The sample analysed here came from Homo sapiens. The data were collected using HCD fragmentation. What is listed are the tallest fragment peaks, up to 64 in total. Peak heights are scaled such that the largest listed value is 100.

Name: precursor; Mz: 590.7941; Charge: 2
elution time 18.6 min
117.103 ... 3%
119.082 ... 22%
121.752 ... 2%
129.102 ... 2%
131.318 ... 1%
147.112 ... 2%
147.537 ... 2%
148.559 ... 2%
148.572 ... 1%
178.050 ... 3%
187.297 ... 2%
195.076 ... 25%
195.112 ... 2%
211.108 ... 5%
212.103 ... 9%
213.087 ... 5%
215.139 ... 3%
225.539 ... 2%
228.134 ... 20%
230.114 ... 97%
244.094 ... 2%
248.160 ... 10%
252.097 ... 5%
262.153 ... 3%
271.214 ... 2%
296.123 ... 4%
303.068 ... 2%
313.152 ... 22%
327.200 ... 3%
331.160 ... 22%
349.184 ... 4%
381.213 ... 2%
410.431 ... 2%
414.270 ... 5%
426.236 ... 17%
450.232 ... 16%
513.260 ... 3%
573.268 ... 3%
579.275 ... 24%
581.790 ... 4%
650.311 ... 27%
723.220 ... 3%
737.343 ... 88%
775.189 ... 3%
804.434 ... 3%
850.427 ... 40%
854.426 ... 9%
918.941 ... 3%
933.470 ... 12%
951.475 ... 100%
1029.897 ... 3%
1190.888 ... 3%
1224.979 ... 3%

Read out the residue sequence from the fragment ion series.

The precursor ion (m/z 590.7941, charge 2+) has a neutral mass of 1179.574 Da.

y series (read from the C-terminus; start 19.018, water plus a proton):
y2 262.153: +243.135 = possibly D + K, or R + S (order not shown)
y3 349.184: +87.031 = S
y4 450.232: +101.048 = T
y5 579.275: +129.043 = E
y6 650.311: +71.036 = A
y7 737.343: +87.032 = S
y8 850.427: +113.084 = L/I
y9 951.475: +101.048 = T
Gap from the last y ion to MH+: 229.11 = possibly Q + T (order not shown)

The b ladder begins at 1.007 (a proton) and is read from the N-terminus:
b2 230.114: +229.107 = possibly Q + T (order not shown)
b3 331.160: +101.046 = T

Putting the steps together: [gap 229.107]TLSAETS[gap 243.135]. This is not a full sequence. Mass does not tell L from I, so L stands for either.

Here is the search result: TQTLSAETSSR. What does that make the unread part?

The gap of 229.107 is TQ, calculated 229.106.
The gap of 243.135 is SR, calculated 243.133.
The peptide's calculated mass is 1179.573 Da.

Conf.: high, 99%
Marked peaks: 212.103 [b2-H2O], 213.087 [b2-NH3], 215.139 [int. TL], 230.114 [b2], 262.153 [y2], 313.152 [b3-H2O], 331.160 [b3], 349.184 [y3], 426.236 [b4-H2O], 450.232 [y4], 579.275 [y5], 581.790 [precursor-H2O++], 650.311 [y6], 737.343 [y7], 850.427 [y8], 933.470 [y9-H2O], 951.475 [y9]